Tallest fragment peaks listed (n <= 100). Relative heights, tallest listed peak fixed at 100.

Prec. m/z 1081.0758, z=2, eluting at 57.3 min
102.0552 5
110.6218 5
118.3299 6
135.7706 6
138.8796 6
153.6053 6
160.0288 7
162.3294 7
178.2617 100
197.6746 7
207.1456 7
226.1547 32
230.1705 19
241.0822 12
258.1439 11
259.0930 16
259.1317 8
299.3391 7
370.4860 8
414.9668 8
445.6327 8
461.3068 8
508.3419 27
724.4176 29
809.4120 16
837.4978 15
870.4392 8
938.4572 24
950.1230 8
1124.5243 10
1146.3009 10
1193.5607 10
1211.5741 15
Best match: TK(+304.21)C(+57.02)DEWSIISEGK(+304.21) - very high, 99%
PTMs: a TMTpro tag on K2, carbamidomethylation on C3 and a TMTpro tag on K13
Mass error: -0.5 ppm
Explained intensity: 32%
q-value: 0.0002
Measured neutral mass: 2160.137 Da
Order not fixed by the main ion series: T1-D4, S10-E11, G12-K13
Peak assignments: 102.0552 [E immonium]; 508.3419 [y2]; 724.4176 [y4]; 809.4120 [b4]; 837.4978 [y5]; 938.4572 [b5]; 1124.5243 [b6]; 1193.5607 [b7-H2O]; 1211.5741 [b7]

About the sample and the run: The specimen is from Mus musculus. Sample conditions: material: heart. Enzyme used for proteolysis: trypsin. The fragmentation method was HCD, and the measurements were made on Orbitrap Fusion Lumos.